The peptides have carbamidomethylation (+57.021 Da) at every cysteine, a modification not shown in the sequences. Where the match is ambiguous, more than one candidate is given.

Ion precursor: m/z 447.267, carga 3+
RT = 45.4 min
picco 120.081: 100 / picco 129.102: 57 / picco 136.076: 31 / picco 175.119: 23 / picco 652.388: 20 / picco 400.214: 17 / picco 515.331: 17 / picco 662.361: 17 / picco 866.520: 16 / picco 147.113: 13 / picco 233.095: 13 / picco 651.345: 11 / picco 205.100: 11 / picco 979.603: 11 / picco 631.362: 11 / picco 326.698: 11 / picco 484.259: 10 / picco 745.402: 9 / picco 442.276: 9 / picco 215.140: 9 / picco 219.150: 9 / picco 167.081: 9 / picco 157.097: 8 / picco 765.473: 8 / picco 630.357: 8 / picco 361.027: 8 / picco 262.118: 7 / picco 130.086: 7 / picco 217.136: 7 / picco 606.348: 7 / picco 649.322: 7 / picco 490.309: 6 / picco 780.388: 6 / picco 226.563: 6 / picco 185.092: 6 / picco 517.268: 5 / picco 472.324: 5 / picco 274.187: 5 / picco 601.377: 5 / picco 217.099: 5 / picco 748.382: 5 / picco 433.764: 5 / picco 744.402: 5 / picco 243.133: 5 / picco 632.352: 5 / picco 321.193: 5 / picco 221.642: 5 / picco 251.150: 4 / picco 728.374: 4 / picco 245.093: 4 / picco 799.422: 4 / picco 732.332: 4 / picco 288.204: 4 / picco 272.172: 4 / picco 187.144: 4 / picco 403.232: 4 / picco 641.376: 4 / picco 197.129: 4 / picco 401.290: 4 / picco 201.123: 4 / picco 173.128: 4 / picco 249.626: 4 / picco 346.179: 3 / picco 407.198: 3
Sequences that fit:
  KTMLTLHNLIR - 99%
Modifications: none
Molecular formula: C59H106N18O15S
Calculated mass: 1338.7806 Da
Cleavages seen: 9 of 10
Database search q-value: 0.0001
Protein: Phosphoenolpyruvate carboxykinase (Ferpe_0968, H9UC35)
Species: Fervidobacterium pennivorans
Precursor neutral mass: 1338.779 Da
Fragment matches:
175.119: y1
288.204: y2
326.698: y5^2
346.179: TML internal
401.290: y3
433.764: y7^2
490.309: y8^2
515.331: y4
606.348: y10^2
652.388: y5
765.473: y6
866.520: y7
979.603: y8

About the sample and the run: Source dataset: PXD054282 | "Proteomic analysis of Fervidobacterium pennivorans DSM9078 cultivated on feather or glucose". Organism(s): Fervidobacterium pennivorans DSM 9078. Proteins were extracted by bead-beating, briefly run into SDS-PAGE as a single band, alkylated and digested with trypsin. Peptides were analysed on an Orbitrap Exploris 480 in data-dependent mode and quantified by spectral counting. Sample details: strain: DSM 9078; genome: CP003260. Digested with trypsin. Instrument for these spectra: Orbitrap Exploris 480.